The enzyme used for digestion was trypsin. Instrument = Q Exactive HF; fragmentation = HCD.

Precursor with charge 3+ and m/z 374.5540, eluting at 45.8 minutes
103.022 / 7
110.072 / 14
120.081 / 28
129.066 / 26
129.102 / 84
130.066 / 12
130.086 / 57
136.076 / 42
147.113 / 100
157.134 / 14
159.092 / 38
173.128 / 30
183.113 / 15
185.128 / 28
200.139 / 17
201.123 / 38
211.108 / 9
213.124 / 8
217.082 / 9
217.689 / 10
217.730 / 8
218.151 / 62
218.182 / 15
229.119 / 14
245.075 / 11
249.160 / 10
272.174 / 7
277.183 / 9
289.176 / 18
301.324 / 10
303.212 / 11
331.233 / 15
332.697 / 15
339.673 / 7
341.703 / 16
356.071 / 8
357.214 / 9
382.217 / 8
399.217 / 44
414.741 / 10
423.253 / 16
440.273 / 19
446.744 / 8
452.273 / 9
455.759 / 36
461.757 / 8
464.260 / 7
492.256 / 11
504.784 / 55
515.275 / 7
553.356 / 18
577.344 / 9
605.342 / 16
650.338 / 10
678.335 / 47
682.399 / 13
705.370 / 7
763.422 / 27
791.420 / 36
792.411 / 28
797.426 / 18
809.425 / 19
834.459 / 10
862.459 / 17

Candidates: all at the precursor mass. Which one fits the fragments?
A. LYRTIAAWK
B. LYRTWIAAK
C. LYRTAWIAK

C
Matched b and y ion counts: 3 for A, 4 for B and 7 for C.

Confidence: confident
Annotated peaks:
ion	m/z
y(1)	147.11
y(2)	218.15
y(3)	331.23
y(7)^2	423.25
y(8)^2	504.78
b(5)	605.34
b(6)	791.42
y(1)-18	129.10
y(1)-17	130.09
y(2)-18	200.14
y(2)-17	201.12
y(7)-17^2	414.74
a(2)	249.16
a(5)	577.34
a(6)	763.42
int. YRTA	492.26
int. RTAW	515.28
immonium Y	136.08
immonium W	159.09